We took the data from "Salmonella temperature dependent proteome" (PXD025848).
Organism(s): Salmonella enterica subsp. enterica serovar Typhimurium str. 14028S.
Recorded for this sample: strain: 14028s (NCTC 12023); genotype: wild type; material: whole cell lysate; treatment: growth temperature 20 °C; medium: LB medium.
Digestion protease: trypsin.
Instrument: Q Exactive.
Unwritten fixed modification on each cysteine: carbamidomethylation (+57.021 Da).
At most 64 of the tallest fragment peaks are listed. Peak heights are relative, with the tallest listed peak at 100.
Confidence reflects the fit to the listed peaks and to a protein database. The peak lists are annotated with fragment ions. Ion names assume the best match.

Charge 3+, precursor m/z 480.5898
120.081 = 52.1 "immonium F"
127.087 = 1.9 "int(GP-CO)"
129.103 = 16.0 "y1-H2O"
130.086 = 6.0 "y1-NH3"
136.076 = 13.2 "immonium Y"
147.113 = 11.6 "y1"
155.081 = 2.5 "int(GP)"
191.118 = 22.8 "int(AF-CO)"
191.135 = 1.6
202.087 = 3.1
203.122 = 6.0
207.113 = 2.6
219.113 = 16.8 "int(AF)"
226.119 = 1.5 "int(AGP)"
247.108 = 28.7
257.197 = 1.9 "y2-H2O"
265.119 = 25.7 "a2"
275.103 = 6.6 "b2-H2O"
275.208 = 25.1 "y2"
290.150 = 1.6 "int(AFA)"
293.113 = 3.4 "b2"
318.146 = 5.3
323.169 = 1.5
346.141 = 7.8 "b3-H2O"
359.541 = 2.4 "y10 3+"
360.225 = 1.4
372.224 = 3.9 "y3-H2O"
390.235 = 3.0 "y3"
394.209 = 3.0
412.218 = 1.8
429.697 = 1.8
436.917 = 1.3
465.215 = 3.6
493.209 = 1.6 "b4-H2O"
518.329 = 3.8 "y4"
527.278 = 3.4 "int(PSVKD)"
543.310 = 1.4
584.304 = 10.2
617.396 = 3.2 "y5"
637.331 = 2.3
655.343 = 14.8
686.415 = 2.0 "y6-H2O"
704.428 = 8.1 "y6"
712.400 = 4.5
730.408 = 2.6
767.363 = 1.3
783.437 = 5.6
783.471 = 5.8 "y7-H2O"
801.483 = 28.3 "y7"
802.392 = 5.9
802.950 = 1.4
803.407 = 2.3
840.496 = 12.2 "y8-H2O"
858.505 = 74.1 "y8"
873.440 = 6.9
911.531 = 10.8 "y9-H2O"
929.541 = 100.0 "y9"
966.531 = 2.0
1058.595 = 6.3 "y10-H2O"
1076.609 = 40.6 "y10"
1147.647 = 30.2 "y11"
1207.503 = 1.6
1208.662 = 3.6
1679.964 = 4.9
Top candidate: EYAFAGPSVKDKK, probability 99%
Calculated mass: 1438.7456 Da
Precursor error: +1.3 ppm
Share of listed intensity explained: 81%
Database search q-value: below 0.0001
Precursor neutral mass: 1438.748 Da
Order not fixed by the main ion series: E1-Y2